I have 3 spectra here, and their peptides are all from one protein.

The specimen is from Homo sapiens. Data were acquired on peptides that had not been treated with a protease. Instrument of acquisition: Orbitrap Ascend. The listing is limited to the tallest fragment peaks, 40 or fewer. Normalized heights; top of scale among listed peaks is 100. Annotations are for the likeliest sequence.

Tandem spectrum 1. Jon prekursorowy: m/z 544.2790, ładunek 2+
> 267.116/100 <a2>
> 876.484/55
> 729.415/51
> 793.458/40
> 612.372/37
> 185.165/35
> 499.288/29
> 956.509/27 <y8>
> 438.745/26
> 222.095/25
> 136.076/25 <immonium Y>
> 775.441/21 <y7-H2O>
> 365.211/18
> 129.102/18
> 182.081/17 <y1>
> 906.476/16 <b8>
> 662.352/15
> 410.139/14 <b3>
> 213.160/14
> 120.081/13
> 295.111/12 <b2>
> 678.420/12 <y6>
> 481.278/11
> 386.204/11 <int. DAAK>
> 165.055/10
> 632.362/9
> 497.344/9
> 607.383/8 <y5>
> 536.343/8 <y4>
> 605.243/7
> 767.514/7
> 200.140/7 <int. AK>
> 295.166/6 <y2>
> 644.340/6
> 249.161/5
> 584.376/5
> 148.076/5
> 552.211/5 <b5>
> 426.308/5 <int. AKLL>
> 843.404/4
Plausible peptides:
1. MYDAAKLLY | very high

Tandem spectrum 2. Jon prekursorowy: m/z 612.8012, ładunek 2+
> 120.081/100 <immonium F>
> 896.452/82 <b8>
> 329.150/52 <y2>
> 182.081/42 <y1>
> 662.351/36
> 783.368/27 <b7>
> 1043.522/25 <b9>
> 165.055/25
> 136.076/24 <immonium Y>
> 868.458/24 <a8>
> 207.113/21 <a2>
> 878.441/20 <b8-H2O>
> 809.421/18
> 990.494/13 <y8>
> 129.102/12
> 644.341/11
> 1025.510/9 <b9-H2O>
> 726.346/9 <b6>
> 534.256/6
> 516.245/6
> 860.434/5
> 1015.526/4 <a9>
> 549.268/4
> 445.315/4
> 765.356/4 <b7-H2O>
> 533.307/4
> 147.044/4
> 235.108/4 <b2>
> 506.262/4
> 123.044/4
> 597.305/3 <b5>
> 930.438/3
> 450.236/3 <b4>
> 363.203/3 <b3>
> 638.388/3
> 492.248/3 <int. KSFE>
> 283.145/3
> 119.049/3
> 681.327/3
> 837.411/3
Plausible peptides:
1. SFKSFEGLFY | very high

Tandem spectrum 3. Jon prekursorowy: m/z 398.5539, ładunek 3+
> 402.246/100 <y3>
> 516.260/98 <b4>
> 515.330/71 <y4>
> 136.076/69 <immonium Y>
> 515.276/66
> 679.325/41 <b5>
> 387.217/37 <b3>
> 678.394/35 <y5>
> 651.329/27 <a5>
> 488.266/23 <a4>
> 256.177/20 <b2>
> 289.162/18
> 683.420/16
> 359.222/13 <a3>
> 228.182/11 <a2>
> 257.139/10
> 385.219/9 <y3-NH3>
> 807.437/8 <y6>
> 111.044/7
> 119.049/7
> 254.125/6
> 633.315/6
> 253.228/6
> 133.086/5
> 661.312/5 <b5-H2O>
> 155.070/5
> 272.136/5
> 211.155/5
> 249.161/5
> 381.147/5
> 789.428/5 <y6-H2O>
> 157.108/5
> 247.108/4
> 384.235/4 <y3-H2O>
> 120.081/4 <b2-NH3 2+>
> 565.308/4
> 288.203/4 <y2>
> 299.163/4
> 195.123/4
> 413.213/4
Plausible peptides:
1. RVMEYINRL | very high

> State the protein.
Clathrin heavy chain 1 (CLTC, Q00610).